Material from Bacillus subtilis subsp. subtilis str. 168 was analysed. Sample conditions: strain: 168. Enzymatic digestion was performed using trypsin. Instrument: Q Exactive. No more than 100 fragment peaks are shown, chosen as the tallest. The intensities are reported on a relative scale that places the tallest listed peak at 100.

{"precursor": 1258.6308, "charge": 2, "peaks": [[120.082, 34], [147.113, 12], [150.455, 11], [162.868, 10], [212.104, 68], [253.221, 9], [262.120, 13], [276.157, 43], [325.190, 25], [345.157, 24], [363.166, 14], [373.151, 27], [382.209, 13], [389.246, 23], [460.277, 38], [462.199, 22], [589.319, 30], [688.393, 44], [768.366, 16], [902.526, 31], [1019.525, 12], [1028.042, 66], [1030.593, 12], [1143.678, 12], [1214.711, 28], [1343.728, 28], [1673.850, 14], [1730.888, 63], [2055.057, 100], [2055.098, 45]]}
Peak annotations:
y1 147.11
y2 276.16
y3 389.25
y4 460.28
y5 589.32
y6 688.39
y8 902.53
y9 1030.59
y10 1143.68
y11 1214.71
y12 1343.73
y15 1673.85
y16 1730.89
y19 2055.06
y19(2+) 1028.04
b5 462.20
y19-NH3(2+) 1019.53
b4-H2O 373.15
b8-H2O 768.37
int PN 212.10
int GGF 262.12
int PNL 325.19
int PNLG 382.21
Imm-F 120.08
Candidate sequences:
1. EGGFAPNLGSNEEALQTIVEAIEK (99%)
Matched intensity: 87%
Backbone bonds with an ion: 14 of 23
From protein: Enolase (eno, P37869)
Residues: 205-228
Species: Bacillus subtilis
Residues the ladder does not order: E1-A5, P6-L8, S10-E12, T17-I18